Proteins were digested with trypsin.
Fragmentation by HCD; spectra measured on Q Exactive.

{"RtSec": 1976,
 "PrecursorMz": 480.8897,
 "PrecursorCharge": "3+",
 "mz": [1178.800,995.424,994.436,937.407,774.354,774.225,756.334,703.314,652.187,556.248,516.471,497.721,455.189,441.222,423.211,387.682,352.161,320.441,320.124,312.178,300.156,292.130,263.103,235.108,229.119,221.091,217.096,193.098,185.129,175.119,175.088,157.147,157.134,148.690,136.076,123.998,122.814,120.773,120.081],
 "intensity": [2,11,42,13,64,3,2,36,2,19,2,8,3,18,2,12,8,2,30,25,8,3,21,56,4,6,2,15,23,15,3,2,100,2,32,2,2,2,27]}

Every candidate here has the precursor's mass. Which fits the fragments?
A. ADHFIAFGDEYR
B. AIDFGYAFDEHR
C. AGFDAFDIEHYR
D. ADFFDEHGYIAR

The answer is B. Series b and y, matched ions: 1 for A, 13 for B, 1 for C and 2 for D.

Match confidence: 99%
What each peak is: 175.119 y1 +R; 312.178 y2 +H; 441.222 y3 +E; 556.248 y4 +D; 703.314 y5 +F; 352.161 y5 2+; 774.354 y6 +A; 387.682 y6 2+; 937.407 y7 +Y; 994.436 y8 +G; 497.721 y8 2+; 185.129 b2 +AI; 300.156 b3 +D; 423.211 y3-H2O; 756.334 y6-H2O; 157.134 a2; 193.098 GY-CO internal; 221.091 GY internal; 229.119 ID internal; 235.108 YA internal; 263.103 DF internal; 292.130 GYA internal; 320.124 DFG internal; 120.081 immonium F; 136.076 immonium Y